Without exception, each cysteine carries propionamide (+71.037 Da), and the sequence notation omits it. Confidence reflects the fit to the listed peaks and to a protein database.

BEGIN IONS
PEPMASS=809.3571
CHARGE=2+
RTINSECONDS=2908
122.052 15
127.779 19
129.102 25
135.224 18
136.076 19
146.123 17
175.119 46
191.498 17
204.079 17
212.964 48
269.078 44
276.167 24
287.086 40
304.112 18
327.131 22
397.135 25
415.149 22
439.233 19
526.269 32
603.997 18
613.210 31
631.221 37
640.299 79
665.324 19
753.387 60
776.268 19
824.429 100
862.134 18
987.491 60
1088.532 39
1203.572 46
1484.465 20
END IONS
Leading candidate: (+27.99)-EEQDTYALNSYTR (85%) or something unlisted (15%)
Formula: C68H100N18O28
Matched intensity: 72%
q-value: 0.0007
Order not fixed by the main ion series: E1-E2
Marked peaks:
mz,ion
824.43,y7
640.30,y5
753.39,y6
987.49,y8
175.12,y1
1203.57,y10
269.08,b2-H2O
287.09,b2
1088.53,y9
631.22,b5
526.27,y4
613.21,b5-H2O
397.14,b3-H2O
276.17,y2
415.15,b3
776.27,b6-H2O
439.23,y3
136.08,immonium Y

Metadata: Taxon: Bos taurus. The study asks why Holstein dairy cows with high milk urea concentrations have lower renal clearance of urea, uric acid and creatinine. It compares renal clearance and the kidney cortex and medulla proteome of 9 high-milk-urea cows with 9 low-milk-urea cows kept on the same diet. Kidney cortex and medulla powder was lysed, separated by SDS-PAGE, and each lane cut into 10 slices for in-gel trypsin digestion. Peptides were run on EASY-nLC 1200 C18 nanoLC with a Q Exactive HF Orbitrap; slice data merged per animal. The sample: strain: German Holstein; material: kidney cortex and medulla; medium: total mixed ration, 15% crude protein. Proteolytic enzyme: trypsin. Which instrument? Q Exactive HF.